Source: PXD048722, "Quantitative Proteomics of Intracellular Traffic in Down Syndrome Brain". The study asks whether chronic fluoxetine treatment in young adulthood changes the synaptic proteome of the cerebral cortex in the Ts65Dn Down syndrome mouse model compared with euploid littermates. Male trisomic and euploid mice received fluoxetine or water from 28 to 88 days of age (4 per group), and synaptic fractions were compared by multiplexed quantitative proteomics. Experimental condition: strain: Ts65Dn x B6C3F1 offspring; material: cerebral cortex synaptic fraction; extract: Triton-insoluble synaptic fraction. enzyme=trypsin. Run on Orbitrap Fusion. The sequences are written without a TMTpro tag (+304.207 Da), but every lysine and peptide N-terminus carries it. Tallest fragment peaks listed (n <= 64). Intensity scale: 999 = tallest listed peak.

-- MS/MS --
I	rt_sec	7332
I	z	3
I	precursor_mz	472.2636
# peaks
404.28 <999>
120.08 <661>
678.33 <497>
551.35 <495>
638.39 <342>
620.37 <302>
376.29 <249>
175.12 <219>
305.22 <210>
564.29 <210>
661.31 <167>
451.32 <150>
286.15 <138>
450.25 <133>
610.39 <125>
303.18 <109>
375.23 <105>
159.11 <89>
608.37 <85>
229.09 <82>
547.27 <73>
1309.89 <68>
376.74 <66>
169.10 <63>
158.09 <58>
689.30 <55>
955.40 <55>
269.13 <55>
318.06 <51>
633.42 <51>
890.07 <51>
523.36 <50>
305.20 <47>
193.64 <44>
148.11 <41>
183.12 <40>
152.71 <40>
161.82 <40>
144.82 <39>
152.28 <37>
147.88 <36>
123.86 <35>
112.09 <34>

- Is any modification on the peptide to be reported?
  No.

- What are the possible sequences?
  VFSVNNFQR
Certainty: 99%
Other contenders: none

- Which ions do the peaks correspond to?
  b1: 404.28
imm. F: 120.08
y5: 678.33
b2: 551.35
b3: 638.39
b3-H2O: 620.37
a1: 376.29
y1: 175.12
tag ion: 305.22
y4: 564.29
y5-NH3: 661.31
y2-NH3: 286.15
y3: 450.25
a3: 610.39
y2: 303.18
int(NN): 229.09
y4-NH3: 547.27
y1-NH3: 158.09
a2: 523.36
imm. R-NH3: 112.09

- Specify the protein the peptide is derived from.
  Metabotropic glycine receptor (Gpr158, Q8C419), residues 363 to 371.